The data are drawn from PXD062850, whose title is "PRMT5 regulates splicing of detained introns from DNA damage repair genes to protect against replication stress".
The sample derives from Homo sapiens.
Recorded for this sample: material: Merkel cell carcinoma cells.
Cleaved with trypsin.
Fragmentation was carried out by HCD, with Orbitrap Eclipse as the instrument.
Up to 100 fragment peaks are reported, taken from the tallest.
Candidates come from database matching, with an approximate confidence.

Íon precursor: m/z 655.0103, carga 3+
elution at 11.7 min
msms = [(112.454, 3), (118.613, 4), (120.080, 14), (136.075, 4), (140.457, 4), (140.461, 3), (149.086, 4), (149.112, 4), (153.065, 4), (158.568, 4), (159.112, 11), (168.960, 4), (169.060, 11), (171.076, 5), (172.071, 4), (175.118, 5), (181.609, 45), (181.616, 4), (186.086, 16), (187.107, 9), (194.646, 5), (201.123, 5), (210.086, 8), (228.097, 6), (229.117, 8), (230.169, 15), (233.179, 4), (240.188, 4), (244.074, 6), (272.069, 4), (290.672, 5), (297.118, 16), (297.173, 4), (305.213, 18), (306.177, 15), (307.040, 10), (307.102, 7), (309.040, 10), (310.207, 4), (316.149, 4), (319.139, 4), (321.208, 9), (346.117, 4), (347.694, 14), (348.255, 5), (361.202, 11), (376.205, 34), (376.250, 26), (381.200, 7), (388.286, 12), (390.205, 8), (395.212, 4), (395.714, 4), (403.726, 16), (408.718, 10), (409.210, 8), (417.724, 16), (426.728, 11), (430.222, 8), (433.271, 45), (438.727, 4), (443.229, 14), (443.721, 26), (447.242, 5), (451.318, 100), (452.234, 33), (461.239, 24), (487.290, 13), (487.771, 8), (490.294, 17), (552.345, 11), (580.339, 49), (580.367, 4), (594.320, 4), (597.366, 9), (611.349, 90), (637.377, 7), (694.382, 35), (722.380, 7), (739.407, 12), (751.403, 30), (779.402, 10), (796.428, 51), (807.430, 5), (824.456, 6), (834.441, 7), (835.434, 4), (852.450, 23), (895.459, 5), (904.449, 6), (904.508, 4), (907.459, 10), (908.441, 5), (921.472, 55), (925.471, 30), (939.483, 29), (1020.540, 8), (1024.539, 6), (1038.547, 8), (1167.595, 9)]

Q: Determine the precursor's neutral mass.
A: From (m/z − 1.00728) × 3 we get 1962.009 Da.

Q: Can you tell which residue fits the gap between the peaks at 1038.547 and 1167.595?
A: With a residue mass of 129.043, glutamate (E) matches the gap of 129.048.

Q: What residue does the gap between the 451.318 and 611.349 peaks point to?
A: The interval measures 160.031 and matches cysteine (C) with carbamidomethylation, residue mass 160.031.

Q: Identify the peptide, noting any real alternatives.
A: (+304.21)-AGFNGTSVEGQC(+57.02)K(+304.21) (firm)

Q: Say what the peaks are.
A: 451.318 [y1+] | 611.349 [y2+] | 921.472 [b7-H2O+] | 796.428 [y4+] | 580.339 [b3+] | 433.271 [b2+] | 694.382 [b4+] | 751.403 [b5+] | 925.471 [y5+] | 939.483 [b7+] | 376.250 [b1+] | 852.450 [b6+] | 305.213 [intact tag] | 186.086 [internal-GQ] | 306.177 [y2++] | 120.080 [imm. F] | 739.407 [y3+] | 159.112 [internal-SV-CO] | 552.345 [a3+] | 907.459 [y5-H2O+] | 779.402 [y4-NH3+] | 187.107 [internal-SV] | 1167.595 [b9+] | 390.205 [y4-NH3++] | 229.117 [internal-VE] | 1020.540 [b8-H2O+] | 1038.547 [b8+] | 834.441 [b6-H2O+] | 722.380 [y3-NH3+] | 824.456 [a6+] | 1024.539 [y6+] | 201.123 [internal-VE-CO] | 908.441 [y5-NH3+] | 348.255 [a1+] | 319.139 [internal-GFN] | 316.149 [internal-SVE] | 346.117 [internal-GQC(+57.02)] | 594.320 [y2-NH3+] | 172.071 [internal-NG]